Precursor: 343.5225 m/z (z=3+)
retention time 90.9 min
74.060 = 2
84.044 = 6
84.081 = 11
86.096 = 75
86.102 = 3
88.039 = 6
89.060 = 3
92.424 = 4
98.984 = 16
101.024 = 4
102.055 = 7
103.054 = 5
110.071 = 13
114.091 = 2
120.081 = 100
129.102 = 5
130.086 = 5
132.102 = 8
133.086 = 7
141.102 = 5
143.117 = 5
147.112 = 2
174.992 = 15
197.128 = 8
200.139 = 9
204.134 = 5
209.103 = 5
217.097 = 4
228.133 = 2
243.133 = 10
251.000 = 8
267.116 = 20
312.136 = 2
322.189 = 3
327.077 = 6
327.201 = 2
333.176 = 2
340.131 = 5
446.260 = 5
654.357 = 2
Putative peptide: FNLAHIE[+57.0215]K (35%)
Observed mass: 1027.546 Da
Fragment assignments:
120.081 → immonium F
86.096 → immonium L/I
110.071 → immonium H
84.081 → immonium K-NH3
200.139 → internal-NL-CO
446.260 → y3+
209.103 → internal-AH
129.102 → y1-H2O+
130.086 → y1-NH3+
322.189 → internal-LAH
333.176 → y2+
147.112 → y1+
654.357 → y5+
228.133 → internal-NL
74.060 → y1++

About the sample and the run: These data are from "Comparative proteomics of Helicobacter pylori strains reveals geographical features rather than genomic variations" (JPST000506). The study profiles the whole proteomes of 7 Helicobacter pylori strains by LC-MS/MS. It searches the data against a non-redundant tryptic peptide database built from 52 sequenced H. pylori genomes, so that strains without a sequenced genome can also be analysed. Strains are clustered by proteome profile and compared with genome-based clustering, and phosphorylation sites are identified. The digesting enzyme was trypsin.